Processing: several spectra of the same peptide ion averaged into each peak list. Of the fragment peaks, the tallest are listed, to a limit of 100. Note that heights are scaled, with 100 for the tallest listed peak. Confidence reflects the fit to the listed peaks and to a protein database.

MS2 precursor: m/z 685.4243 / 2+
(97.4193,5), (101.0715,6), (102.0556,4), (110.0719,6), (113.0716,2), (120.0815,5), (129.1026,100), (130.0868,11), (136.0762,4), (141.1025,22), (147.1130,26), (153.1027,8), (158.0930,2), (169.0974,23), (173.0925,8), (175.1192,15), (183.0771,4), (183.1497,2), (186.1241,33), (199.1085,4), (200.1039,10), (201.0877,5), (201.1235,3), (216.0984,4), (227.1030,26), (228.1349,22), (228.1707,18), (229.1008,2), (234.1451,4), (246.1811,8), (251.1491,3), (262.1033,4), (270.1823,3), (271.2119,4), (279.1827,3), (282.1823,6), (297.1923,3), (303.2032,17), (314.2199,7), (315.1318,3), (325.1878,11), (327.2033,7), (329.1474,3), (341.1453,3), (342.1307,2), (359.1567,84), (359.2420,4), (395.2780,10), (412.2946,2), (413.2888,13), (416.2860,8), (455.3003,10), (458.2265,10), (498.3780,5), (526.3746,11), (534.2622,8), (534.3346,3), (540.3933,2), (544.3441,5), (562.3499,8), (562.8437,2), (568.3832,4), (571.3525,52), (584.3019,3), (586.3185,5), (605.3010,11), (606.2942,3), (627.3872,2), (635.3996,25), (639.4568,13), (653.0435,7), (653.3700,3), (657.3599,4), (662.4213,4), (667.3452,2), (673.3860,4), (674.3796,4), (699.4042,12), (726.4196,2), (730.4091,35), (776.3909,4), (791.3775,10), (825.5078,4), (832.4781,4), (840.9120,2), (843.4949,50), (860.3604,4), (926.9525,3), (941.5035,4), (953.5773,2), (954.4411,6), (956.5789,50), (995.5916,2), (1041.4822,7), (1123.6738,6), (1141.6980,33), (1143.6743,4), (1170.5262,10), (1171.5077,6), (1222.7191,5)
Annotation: 147.1130 -> y1; 246.1811 -> y2; 303.2032 -> y3; 416.2860 -> y4; 544.3441 -> y5; 673.3860 -> y6; 730.4091 -> y7; 843.4949 -> y8; 956.5789 -> y9; 228.1707 -> b2; 562.8437 -> b10²⁺; 129.1026 -> y1-H2O; 130.0868 -> y1-NH3; 270.1823 -> LGV internal; 315.1318 -> GEQ internal; 101.0715 -> imm(Q); 102.0556 -> imm(E)
ID: VKK[Carboxymethyl]IIGEQLGVK
Chance of being right: 0.99
Mods: carboxymethylation on K3
Calculated mass: 1368.8341 Da
Intensity explained: 33%
Source protein: Acyl carrier protein (acpP, P0A6A8)
Protein positions: 8-19
Stretches of unproven order: V1-K2

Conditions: The sample material stems from Escherichia coli. How were the ions fragmented? By HCD.